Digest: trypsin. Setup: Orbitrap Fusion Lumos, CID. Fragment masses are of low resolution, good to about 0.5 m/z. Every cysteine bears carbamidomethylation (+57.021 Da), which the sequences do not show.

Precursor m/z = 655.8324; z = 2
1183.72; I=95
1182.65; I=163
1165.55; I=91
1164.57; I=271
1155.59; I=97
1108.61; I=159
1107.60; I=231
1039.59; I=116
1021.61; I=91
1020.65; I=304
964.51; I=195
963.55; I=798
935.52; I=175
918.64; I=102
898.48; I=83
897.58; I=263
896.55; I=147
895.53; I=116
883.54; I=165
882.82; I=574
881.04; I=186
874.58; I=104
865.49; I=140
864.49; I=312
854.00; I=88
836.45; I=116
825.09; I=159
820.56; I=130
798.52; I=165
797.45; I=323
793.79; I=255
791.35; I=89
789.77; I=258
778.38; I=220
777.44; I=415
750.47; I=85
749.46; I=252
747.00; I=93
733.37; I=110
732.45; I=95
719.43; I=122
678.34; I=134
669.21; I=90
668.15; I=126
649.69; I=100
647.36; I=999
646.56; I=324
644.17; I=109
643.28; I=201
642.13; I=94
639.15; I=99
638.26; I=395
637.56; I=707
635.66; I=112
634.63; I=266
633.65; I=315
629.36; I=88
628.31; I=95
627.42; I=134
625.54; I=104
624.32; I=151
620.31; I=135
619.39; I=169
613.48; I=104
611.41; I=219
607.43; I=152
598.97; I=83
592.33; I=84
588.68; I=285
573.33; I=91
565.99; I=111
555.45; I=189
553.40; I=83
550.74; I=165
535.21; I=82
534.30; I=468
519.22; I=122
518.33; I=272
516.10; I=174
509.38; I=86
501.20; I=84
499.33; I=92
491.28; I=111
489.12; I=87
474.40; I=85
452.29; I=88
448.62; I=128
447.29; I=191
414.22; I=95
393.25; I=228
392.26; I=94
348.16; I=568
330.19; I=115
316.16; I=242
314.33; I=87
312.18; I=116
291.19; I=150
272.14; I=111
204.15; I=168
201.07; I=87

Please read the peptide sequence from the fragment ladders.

Precursor m/z 655.8324, charge 2+, neutral mass 1309.650 Da.

y ions read from the C-terminal end; the starting point is water plus a proton (19.018):
y2 204.15: +185.13 = a gap that may be A + N, or G + K/Q (this step gives no order)
y3 291.19: +87.04 = S
y4 348.16: +56.97 = G
y5 447.29: +99.13 = V
y6 534.30: +87.01 = S
y 1039.59: +505.29 = an unread stretch
Subtract the last y ion from the whole peptide (MH+): 271.07 = a gap that may be D + R (this step gives no order)

b series, read from the N-terminus, starting from a proton (1.007):
b2 272.14: +271.13 = a gap that may be D + R (this step gives no order)
b4 518.33: +246.19 = a gap that may be D + M, or F + V, or M(+15.99) + V (this step gives no order)
b5 678.34: +160.01 = C(+57.02)
b6 777.44: +99.10 = V
b7 864.49: +87.05 = S
b8 963.55: +99.06 = V
b9 1020.65: +57.10 = G
b10 1107.60: +86.95 = S
b11 1164.57: +56.97 = G
From the end of the b ladder to the whole peptide (MH+, less water): 128.08 = K/Q

These steps get as far as <gap 271.13><gap 246.19>CVSVGSG(K/Q), leaving the gaps open.

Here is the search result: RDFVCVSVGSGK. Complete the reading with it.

- RD: calculated 271.128, observed 271.13
- FV: calculated 246.137, observed 246.19
The whole peptide comes to 1309.645 Da, against 1309.650 measured.

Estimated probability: 99%
Matched peaks:
y2 204.15
b2 272.14
y3 291.19
y4 348.16
y5 447.29
b4 518.33
b4 M+1 519.22
y6 534.30
y6 M+1 535.21
prec-H2O++ 646.56
b5 678.34
b6 777.44
b6 M+1 778.38
b7 864.49
b7 M+1 865.49
b8 963.55
b8 M+1 964.51
b9 1020.65
y10 1039.59
b10 1107.60
b10 M+1 1108.61
b11 1164.57
b11 M+1 1165.55